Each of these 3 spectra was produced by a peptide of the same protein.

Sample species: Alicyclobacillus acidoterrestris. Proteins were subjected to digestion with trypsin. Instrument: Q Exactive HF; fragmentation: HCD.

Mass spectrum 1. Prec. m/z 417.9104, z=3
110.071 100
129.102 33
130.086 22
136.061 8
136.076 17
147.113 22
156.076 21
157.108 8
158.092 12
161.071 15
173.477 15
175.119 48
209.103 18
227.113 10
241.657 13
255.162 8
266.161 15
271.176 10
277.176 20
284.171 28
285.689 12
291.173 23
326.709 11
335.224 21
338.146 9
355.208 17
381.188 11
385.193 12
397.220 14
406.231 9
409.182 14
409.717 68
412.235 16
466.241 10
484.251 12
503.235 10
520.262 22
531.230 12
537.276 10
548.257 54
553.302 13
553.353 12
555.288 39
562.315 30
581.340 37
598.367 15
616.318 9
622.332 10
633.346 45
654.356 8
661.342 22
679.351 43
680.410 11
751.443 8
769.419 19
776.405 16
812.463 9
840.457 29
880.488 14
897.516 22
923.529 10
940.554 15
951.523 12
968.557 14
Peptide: KERIAVAEAHK
Probability correct: 0.99
Competing matches: none
Peak annotations:
ion	m/z
immonium H	110.071
y1-H2O	129.102
y1-NH3	130.086
y1	147.113
b4-H2O^2	255.162
y2-H2O	266.161
y2	284.171
b5-NH3^2	291.173
internal-EAH	338.146
y3	355.208
b3-NH3	397.220
internal-AEAH	409.182
precursor-NH3^3	412.235
y4-H2O	466.241
y4	484.251
y5-H2O	537.276
y5	555.288
y10^2	562.315
b5-NH3	581.340
b5	598.367
y6	654.356
b6-NH3	680.410
b7-NH3	751.443
b8-NH3	880.488
b8	897.516
a9	940.554
b9-NH3	951.523
b9	968.557

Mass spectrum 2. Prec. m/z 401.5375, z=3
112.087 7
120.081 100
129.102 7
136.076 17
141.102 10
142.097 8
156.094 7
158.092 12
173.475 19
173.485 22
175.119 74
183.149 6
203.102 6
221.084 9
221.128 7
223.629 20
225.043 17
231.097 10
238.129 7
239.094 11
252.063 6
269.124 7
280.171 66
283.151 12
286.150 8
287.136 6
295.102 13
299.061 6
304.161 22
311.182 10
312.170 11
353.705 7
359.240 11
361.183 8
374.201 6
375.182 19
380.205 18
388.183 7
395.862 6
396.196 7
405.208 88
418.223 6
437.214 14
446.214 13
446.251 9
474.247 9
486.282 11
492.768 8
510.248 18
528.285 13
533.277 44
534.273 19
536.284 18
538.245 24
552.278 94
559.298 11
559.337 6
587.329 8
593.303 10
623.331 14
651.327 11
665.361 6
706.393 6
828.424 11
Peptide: M(ox)ARYIFTER
Probability correct: 0.99
Competing matches: none
Peak annotations:
ion	m/z
immonium R-NH3	112.087
immonium F	120.081
immonium Y	136.076
y1-NH3	158.092
y1	175.119
internal-TE-CO	203.102
internal-TE	231.097
y2-H2O	286.150
y2-NH3	287.136
y2	304.161
b3-CH4SO	311.182
b3	375.182
precursor-CH4SO^3	380.205
y3-NH3	388.183
precursor-NH3^3	395.862
precursor-NH3^3 M+1	396.196
y3	405.208
b4-CH4SO	474.247
y7^2	492.768
a4	510.248
y8^2	528.285
b4	538.245
y4	552.278
b5-CH4SO	587.329
a5	623.331
b5	651.327
y5	665.361
y6	828.424

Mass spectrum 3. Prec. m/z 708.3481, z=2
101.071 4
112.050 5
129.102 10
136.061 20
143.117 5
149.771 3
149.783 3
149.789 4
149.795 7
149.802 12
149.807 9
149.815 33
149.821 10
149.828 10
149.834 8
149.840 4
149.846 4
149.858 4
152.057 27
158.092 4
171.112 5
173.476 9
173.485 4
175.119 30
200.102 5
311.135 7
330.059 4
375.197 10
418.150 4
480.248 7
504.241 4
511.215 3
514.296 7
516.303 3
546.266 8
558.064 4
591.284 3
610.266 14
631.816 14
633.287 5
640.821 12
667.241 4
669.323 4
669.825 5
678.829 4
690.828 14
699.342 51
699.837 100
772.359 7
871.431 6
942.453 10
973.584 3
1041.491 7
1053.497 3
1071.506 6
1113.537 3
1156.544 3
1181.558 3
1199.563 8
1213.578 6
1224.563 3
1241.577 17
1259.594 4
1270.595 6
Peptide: QAQEAVREEAER
Probability correct: 0.99
Competing matches: none
Peak annotations:
ion	m/z
a1	101.071
internal-AV-CO	143.117
y1-NH3	158.092
internal-AV	171.112
y1	175.119
b2	200.102
b3-NH3	311.135
y3	375.197
y8^2	480.248
y4	504.241
b5-NH3	511.215
y5	633.287
precursor-H2O^2	699.342
precursor-NH3^2	699.837
y6-NH3	772.359
y7-NH3	871.431
y8-NH3	942.453
b9	1041.491
y9-NH3	1071.506
y10-NH3	1199.563
a11	1213.578
b11-NH3	1224.563
b11	1241.577
y11-NH3	1270.595

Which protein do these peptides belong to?
Small ribosomal subunit protein uS2 (rpsB, T0D3P8).

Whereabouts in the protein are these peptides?
MARYIFTER (27-35), QAQEAVREEAER (75-86), KERIAVAEAHK (168-178).

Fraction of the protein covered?
14% coverage, from 32 of 237 residues.